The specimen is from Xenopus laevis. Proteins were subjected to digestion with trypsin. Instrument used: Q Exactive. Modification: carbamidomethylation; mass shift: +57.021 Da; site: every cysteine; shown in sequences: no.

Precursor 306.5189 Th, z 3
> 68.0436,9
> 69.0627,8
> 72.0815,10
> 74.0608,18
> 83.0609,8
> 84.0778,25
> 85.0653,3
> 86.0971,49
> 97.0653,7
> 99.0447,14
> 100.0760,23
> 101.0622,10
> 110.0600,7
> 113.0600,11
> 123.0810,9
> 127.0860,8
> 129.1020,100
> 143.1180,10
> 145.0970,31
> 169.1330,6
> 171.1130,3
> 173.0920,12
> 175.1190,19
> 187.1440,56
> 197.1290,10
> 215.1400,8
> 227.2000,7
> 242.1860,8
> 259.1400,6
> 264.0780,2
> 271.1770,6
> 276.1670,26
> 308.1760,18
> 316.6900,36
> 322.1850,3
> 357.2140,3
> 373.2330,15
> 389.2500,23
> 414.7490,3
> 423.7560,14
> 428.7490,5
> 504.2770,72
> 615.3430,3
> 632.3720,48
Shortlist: {"ATLKDITR": 0.99}
Elemental formula: C39H72N12O13
Intensity explained: 62%
Bond coverage: 7 of 7
Observed mass: 916.535 Da
Order not shown by the fragments: none
Peak identities:
> 68.0436,9 <?>
> 69.0627,8 <?>
> 72.0815,10 <?>
> 74.0608,18 <imm(T)>
> 83.0609,8 <?>
> 84.0778,25 <?>
> 85.0653,3 <?>
> 86.0971,49 <imm(L/I)>
> 97.0653,7 <?>
> 99.0447,14 <?>
> 100.0760,23 <?>
> 101.0622,10 <?>
> 110.0600,7 <?>
> 113.0600,11 <?>
> 123.0810,9 <?>
> 127.0860,8 <?>
> 129.1020,100 <?>
> 143.1180,10 <?>
> 145.0970,31 <a2>
> 169.1330,6 <?>
> 171.1130,3 <?>
> 173.0920,12 <b2>
> 175.1190,19 <y1>
> 187.1440,56 <internal TL-28>
> 197.1290,10 <internal TL-18>
> 215.1400,8 <internal TL>
> 227.2000,7 <?>
> 242.1860,8 <internal LK>
> 259.1400,6 <y2-17>
> 264.0780,2 <?>
> 271.1770,6 <?>
> 276.1670,26 <y2>
> 308.1760,18 <y5-17^2>
> 316.6900,36 <y5^2>
> 322.1850,3 <?>
> 357.2140,3 <internal LKD>
> 373.2330,15 <y6^2>
> 389.2500,23 <y3>
> 414.7490,3 <y7-18^2>
> 423.7560,14 <y7^2>
> 428.7490,5 <?>
> 504.2770,72 <y4>
> 615.3430,3 <y5-17>
> 632.3720,48 <y5>